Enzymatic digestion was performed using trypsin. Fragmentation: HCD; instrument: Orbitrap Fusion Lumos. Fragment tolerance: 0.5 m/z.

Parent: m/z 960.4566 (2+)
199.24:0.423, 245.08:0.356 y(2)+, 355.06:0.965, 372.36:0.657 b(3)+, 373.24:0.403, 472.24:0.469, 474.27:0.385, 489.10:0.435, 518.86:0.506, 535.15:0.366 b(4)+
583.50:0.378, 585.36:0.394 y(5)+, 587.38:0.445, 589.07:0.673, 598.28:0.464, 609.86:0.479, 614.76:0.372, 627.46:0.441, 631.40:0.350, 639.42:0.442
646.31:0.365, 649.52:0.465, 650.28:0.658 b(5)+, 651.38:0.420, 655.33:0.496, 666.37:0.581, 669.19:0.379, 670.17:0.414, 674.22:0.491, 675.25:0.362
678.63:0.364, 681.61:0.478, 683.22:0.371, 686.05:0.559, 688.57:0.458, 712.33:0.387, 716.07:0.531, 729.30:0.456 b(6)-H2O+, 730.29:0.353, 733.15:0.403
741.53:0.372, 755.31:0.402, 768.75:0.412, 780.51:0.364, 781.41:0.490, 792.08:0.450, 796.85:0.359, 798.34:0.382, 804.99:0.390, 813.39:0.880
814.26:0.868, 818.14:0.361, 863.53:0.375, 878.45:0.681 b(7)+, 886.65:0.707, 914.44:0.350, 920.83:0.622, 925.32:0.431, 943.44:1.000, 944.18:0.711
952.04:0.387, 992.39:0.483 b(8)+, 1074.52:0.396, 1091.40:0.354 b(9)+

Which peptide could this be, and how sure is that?
QDQYDPMNVEDQVLIL
Probability correct: 99%